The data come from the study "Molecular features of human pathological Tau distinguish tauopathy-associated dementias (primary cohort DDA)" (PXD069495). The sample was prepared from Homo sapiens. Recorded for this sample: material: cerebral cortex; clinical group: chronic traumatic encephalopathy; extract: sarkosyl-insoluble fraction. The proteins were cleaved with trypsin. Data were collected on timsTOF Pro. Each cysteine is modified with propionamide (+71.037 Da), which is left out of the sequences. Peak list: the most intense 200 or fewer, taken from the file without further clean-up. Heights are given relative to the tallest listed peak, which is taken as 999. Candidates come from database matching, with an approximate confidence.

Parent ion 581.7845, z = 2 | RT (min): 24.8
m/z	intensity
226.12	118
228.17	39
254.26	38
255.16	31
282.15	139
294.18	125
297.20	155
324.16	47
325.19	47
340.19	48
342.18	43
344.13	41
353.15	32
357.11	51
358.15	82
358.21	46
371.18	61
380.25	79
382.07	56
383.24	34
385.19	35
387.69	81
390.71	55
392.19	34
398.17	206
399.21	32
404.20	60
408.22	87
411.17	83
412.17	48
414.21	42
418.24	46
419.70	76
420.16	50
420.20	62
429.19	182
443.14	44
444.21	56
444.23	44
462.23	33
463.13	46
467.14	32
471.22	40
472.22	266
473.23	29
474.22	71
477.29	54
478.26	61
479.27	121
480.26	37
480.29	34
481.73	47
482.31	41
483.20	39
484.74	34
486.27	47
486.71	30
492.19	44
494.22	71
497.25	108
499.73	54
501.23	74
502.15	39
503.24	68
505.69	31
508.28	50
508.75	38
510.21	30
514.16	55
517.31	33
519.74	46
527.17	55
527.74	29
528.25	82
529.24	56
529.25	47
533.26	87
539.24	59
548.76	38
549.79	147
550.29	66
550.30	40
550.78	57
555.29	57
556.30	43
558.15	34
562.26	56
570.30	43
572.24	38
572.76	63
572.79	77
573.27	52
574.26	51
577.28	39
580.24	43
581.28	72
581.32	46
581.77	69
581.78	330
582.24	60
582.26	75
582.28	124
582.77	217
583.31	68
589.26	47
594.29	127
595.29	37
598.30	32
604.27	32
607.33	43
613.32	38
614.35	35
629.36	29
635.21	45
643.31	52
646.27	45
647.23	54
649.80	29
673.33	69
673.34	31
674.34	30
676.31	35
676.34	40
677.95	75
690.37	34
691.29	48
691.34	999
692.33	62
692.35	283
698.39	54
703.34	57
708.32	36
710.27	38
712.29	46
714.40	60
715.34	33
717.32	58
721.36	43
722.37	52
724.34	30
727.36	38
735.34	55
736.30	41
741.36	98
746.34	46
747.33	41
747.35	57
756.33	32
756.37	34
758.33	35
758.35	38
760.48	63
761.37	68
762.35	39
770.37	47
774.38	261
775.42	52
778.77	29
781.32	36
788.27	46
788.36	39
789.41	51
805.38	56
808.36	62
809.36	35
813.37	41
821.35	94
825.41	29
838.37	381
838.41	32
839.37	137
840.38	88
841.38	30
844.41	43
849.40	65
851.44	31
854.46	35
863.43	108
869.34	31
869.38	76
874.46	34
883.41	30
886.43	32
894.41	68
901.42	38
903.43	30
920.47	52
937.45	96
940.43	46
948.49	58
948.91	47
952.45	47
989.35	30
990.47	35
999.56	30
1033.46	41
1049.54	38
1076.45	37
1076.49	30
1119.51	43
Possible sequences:
1. AT[Dehydrated]AVM[Oxidation]PDGQFK: 85%
Formula: C51H79N13O16S; Theoretical neutral mass: 1161.5488 Da; Mass error: +4.8 ppm; Explained intensity: 36%; Cleavages seen: 6 of 10; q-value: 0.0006; Protein: Peroxiredoxin-1 (PRDX1, Q06830); Species: Homo sapiens; Residues whose order the peaks leave open: A1-A3, G8-Q9, F10-K11
What each peak is:
691.34  y6
838.37  y7
581.78  prec++
692.35  y6 M+1
472.22  b5
774.38  y7-CH4SO
398.17  internal-PDGQ
297.20  a4
549.79  prec-CH4SO++
839.37  y7 M+1
594.29  y5
294.18  y2
582.28  prec++ M+1
479.27  y4
226.12  b3
937.45  y8
821.35  y7-NH3
840.38  y7 M+2
408.22  b5-CH4SO
411.17  y7-NH3++
572.79  prec-H2O++
419.70  y7++
869.38  b9
673.33  y6-H2O
550.29  prec-CH4SO++ M+1
573.27  prec-NH3++
325.19  b4
595.29  y5 M+1
990.47  y9-H2O
473.23  b5 M+1